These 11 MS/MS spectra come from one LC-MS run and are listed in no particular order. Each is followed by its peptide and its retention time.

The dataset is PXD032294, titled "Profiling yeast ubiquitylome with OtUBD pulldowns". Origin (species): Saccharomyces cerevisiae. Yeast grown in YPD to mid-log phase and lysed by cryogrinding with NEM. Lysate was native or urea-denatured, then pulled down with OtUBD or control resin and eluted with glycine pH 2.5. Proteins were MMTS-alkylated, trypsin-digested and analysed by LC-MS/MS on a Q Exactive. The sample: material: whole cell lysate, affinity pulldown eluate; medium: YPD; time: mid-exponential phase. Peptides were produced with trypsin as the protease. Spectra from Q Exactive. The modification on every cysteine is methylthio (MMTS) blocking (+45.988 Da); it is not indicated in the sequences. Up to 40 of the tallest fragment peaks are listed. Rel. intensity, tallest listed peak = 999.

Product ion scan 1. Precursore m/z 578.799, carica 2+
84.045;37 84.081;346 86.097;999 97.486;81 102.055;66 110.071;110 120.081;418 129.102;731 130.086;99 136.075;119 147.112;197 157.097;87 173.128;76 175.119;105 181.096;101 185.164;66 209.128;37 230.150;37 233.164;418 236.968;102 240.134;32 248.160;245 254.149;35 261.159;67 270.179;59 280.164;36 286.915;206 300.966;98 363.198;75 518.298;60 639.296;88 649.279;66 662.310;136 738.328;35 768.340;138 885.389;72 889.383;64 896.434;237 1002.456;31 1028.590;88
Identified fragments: 86.097: immonium L/I, 129.102: y1-H2O, 233.164: a2, 120.081: immonium F, 84.081: immonium K-NH3, 248.160: y2, 896.434: y7, 147.112: y1, 768.340: y6, 130.086: y1-NH3, 639.296: y5, 261.159: b2, 102.055: immonium E, 518.298: b4, 84.045: immonium E-H2O, 230.150: y2-H2O
Sequence: FIKEFEDTK - secure, 99%
Eluted at 58.1 min

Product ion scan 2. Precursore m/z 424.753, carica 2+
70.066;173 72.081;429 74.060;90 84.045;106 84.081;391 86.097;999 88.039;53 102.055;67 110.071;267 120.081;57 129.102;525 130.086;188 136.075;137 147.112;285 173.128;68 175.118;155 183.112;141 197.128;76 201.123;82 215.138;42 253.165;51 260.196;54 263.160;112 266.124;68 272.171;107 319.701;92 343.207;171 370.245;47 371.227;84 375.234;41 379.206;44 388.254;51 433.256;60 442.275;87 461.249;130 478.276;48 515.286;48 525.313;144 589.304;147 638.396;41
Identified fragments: 86.097: immonium L/I, 129.102: y1-H2O, 72.081: immonium V, 84.081: immonium K-NH3, 147.112: y1, 110.071: immonium H, 130.086: y1-NH3, 589.304: b5, 525.313: y4, 183.112: a2, 461.249: b4, 263.160: y4²⁺, 84.045: a1, 319.701: y5²⁺, 371.227: y3-NH3, 266.124: int. HQ, 433.256: a4, 260.196: y2, 388.254: y3, 478.276: int. VLHQ, 370.245: y3-H2O, 379.206: int. LHQ, 638.396: y5
Sequence: (pyro)-QVLHQIK - secure, 99%
Eluted at 55.4 min

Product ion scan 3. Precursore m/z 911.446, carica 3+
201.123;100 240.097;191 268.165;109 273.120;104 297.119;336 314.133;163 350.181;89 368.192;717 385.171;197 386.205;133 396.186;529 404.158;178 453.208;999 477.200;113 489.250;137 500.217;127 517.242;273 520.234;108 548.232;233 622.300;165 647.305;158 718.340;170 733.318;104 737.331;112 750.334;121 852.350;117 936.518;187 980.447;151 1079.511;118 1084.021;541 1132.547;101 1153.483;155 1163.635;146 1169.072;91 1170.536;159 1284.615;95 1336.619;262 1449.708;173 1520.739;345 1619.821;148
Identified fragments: 453.208: b5, 368.192: a4, 1084.021: y20²⁺, 396.186: b4, 1520.739: y14, 297.119: b3, 1336.619: y12, 548.232: int. PTDAY, 385.171: int. PTDA, 240.097: b2, 1449.708: y13, 622.300: y6, 314.133: int. PTD, 647.305: int. PTDAYV, 980.447: y9, 1619.821: y15, 1079.511: y10, 852.350: y8, 737.331: y7, 268.165: int. GLP, 1284.615: b25-H2O²⁺, 1169.072: y22²⁺
Sequence: (pyro)-QQGVGLPTDAYVAIEQVKDDGTSTEK - secure, 99%
Eluted at 142.3 min

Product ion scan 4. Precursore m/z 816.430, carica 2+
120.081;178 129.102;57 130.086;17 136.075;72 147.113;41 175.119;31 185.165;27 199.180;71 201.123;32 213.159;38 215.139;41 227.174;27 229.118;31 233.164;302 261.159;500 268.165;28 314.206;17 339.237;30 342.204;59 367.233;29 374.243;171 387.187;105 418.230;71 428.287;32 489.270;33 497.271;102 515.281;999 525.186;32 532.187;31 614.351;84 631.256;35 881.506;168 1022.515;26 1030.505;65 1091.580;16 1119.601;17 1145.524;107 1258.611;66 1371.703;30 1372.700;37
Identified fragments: 515.281: y5, 261.159: b2, 233.164: a2, 120.081: immonium F, 374.243: b3, 881.506: y9, 1145.524: y11, 497.271: y5-H2O, 614.351: y6, 199.180: int. LI-CO, 418.230: y4, 1258.611: y12, 1030.505: y10, 342.204: int. LID, 129.102: y1-H2O, 147.113: y1, 213.159: int. IV, 1372.700: y13 M+1, 489.270: int. FLID, 201.123: int. ID-CO, 229.118: int. ID, 1371.703: y13, 367.233: int. PGIV, 268.165: int. PGI, 185.165: int. IV-CO, 227.174: int. LI, 130.086: y1-NH3
Sequence: IFLIDCPGIVPPSSK - secure, 99%
Eluted at 159.1 min

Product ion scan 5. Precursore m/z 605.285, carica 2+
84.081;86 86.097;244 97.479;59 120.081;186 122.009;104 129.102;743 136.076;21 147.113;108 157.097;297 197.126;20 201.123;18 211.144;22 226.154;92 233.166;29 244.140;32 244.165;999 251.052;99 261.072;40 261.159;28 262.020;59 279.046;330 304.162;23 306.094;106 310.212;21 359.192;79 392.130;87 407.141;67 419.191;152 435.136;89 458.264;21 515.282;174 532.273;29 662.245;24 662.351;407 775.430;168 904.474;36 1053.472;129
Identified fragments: 244.165: y2, 129.102: a2, 662.351: y6, 279.046: int. CE, 157.097: b2, 86.097: immonium L/I, 120.081: immonium F, 515.282: y5, 775.430: y7, 419.191: int. FGVD, 1053.472: y9, 147.113: y1, 306.094: b3, 251.052: int. CE-CO, 226.154: y2-H2O, 435.136: b4, 392.130: int. CEI, 84.081: immonium K-NH3, 359.192: y3, 407.141: a4, 904.474: y8, 233.166: int. IF-CO, 261.159: int. IF, 458.264: y4
Sequence: GVCEIFGVDPK - secure, 99%
Eluted at 142.0 min

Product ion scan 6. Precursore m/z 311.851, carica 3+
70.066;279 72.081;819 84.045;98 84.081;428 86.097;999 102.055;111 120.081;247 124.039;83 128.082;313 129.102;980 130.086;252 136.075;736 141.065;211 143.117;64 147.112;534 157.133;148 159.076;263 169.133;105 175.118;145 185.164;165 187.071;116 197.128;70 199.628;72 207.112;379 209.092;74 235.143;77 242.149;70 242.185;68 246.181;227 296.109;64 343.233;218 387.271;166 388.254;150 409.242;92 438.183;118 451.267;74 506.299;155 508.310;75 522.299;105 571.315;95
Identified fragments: 86.097: immonium L/I, 129.102: y1-H2O, 72.081: immonium V, 136.075: immonium Y, 147.112: y1, 84.081: immonium K-NH3, 70.066: immonium P, 159.076: a2, 130.086: y1-NH3, 246.181: y2, 343.233: y3, 506.299: y4, 187.071: b2, 102.055: immonium E, 169.133: int. PV-CO, 84.045: immonium E-H2O, 197.128: int. PV, 242.185: int. IK
Sequence: GEIKYPVK - secure, 99%
Eluted at 42.7 min

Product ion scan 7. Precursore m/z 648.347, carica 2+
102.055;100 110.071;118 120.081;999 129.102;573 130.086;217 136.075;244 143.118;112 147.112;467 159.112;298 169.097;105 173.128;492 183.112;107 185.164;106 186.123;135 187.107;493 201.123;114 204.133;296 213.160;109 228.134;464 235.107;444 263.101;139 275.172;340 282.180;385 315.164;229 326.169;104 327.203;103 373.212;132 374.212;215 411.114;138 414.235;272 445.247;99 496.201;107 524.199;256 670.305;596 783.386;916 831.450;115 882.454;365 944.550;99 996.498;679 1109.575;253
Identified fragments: 120.081: immonium F, 783.386: y6, 996.498: y8, 670.305: y5, 129.102: y1-H2O, 187.107: b2, 173.128: int. SL-CO, 147.112: y1, 228.134: int. LN, 282.180: b3-H2O, 882.454: y7, 159.112: a2, 414.235: b4, 524.199: int. LCNF, 1109.575: y9, 315.164: int. SLN, 130.086: y1-NH3, 411.114: int. CNF, 201.123: int. SL, 213.160: int. VL, 183.112: int. SL-H2O, 185.164: int. VL-CO, 169.097: b2-H2O, 327.203: int. LNV
Sequence: VSLNVLCNFIK - secure, 99%
Eluted at 162.9 min

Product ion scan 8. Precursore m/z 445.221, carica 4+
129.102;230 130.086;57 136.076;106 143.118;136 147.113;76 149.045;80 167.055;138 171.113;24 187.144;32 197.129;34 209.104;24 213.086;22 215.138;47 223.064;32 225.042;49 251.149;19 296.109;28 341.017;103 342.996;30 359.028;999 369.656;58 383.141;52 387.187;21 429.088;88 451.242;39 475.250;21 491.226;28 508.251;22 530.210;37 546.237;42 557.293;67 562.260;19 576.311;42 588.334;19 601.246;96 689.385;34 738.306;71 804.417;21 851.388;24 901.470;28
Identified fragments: 129.102: y1-H2O, 143.118: a2, 601.246: y5, 147.113: y1, 738.306: y6, 557.293: b5, 369.656: y6²⁺, 130.086: y1-NH3, 383.141: y3, 546.237: y9-NH3²⁺, 530.210: y4, 296.109: y2, 851.388: y7, 171.113: b2, 508.251: int. QEIH, 387.187: int. KEE
Sequence: AVKEELQEIHAFSCK - secure, 99%
Eluted at 103.6 min

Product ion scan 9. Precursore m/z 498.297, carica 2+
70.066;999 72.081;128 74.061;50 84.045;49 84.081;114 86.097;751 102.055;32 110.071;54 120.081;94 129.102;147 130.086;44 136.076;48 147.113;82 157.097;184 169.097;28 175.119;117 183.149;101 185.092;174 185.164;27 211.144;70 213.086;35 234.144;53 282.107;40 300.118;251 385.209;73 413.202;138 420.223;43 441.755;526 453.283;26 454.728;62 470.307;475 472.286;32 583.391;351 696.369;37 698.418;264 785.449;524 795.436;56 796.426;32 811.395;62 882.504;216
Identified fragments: 70.066: immonium P, 86.097: immonium L/I, 441.755: y8²⁺, 785.449: y7, 470.307: y4, 583.391: y5, 698.418: y6, 300.118: int. PSD, 882.504: y8, 157.097: int. PS-CO, 185.092: int. PS, 413.202: b4, 72.081: immonium V, 175.119: y1, 183.149: a2, 385.209: a4, 211.144: b2, 282.107: int. PSD-H2O, 453.283: y4-NH3
Sequence: IPSDLPVVR - secure, 99%
Eluted at 83.4 min

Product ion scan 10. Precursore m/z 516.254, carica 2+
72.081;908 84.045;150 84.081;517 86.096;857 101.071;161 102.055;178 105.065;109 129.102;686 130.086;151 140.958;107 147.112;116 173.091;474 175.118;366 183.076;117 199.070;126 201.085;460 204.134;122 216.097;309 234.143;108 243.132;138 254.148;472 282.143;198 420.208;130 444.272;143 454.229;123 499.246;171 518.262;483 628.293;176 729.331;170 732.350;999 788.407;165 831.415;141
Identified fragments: 732.350: y7, 72.081: immonium V, 129.102: y1-H2O, 84.081: immonium K-NH3, 173.091: a2, 201.085: b2, 216.097: int. SQ, 282.143: b3-H2O, 102.055: a1, 628.293: y6-NH3, 499.246: y5-H2O, 101.071: immonium Q, 130.086: y1-NH3, 84.045: immonium E-H2O, 831.415: y8, 420.208: y4, 204.134: y2, 183.076: b2-H2O, 147.112: y1
Sequence: EAVSQPSEGK - secure, 99%
Eluted at 24.6 min

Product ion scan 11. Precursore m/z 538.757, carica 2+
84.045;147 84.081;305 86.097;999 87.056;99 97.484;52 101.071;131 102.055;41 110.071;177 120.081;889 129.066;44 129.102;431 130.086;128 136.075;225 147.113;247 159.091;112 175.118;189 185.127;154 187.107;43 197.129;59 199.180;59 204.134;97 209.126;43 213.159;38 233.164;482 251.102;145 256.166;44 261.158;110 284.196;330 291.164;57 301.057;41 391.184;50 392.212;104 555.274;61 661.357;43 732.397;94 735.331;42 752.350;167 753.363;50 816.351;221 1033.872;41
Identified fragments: 86.097: immonium L/I, 120.081: immonium F, 233.164: a2, 129.102: y1-H2O, 84.081: immonium K-NH3, 147.113: y1, 136.075: immonium Y, 816.351: y7, 752.350: y7-CH4SO, 130.086: y1-NH3, 261.158: b2, 392.212: y4, 87.056: immonium N, 204.134: y2, 555.274: y5, 291.164: y3, 187.107: y2-NH3
Sequence: FLNM(ox)YTSGK - secure, 99%
Eluted at 58.3 min